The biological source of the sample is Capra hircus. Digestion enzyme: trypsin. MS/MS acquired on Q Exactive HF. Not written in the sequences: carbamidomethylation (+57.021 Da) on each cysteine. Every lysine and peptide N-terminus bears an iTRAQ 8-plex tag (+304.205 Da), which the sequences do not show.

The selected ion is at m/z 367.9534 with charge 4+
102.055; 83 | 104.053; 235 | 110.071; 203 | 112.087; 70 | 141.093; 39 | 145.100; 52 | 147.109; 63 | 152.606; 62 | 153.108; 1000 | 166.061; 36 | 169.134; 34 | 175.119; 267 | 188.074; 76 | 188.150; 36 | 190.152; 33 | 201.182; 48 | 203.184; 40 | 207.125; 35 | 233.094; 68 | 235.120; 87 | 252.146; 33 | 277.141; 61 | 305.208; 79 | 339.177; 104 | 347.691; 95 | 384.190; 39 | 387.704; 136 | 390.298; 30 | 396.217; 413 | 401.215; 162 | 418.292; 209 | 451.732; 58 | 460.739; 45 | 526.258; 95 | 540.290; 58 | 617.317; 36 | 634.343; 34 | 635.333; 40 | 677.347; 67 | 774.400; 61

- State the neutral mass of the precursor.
  Using (m/z − 1.00728) × 4, the mass is 1467.784 Da.

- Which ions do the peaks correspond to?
  175.119 [y1 +R], 401.215 [y3 +PE], 347.691 [y5(2+) +HR], 396.217 [y6(2+) +P], 460.739 [y7(2+) +E], 526.258 [y8(2+) +M], 418.292 [b1 +L], 384.190 [y3-NH3], 540.290 [y4-NH3], 677.347 [y5-NH3], 339.177 [y5-NH3(2+)], 774.400 [y6-NH3], 387.704 [y6-NH3(2+)], 451.732 [y7-H2O(2+)], 390.298 [a1], 207.125 [int PH-CO], 235.120 [int PH], 617.317 [int PHRPE], 102.055 [immonium E], 104.053 [immonium M], 110.071 [immonium H], 112.087 [immonium R-NH3]

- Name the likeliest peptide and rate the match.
  LMEPHRPER (very high, 99%)

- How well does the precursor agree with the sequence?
  Taking 367.9554 as the calculated m/z, the error equals -5.3 ppm.

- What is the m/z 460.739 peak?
  The annotation at m/z 460.739 is y7(2+), which stands for the last 7 residues (EPHRPER), charge 2+.